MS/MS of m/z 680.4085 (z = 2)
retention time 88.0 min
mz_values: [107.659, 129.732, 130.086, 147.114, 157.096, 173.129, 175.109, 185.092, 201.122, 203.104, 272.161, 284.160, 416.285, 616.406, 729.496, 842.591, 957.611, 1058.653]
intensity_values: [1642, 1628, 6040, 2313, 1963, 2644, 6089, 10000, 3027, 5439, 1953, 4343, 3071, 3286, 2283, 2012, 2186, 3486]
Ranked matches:
1) TTVTDLLSLAVVK (99%)
Formula: C61H110N14O20
Intensity explained: 80%
Bond coverage: 7 of 12
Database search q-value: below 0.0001
Protein match: Acetoin dehydrogenase complex, E2 component, dihydrolipoamide acetyltransferase, putative (SPD_1026, A0A0H2ZLY0)
Location: 174-186
Taxon: Streptococcus pneumoniae
Order not shown by the fragments: D5-L6, S8-L9, A10-V12
Peak identities: 185.092 b2-H2O | 175.109 a2 | 130.086 y1-NH3 | 203.104 b2 | 284.160 b3-H2O | 1058.653 y10 | 616.406 y6 | 416.285 y4 | 147.114 y1 | 729.496 y7 | 957.611 y9 | 272.161 internal SLA

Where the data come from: The study covers Streptococcus pneumoniae TIGR4 and Streptococcus pneumoniae D39. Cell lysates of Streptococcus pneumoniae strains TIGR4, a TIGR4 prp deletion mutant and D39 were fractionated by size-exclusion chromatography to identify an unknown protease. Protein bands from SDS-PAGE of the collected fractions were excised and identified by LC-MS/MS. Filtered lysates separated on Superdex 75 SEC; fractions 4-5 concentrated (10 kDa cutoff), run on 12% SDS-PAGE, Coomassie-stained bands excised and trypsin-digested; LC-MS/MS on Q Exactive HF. Digestion protease: trypsin. Instrument: Q Exactive HF.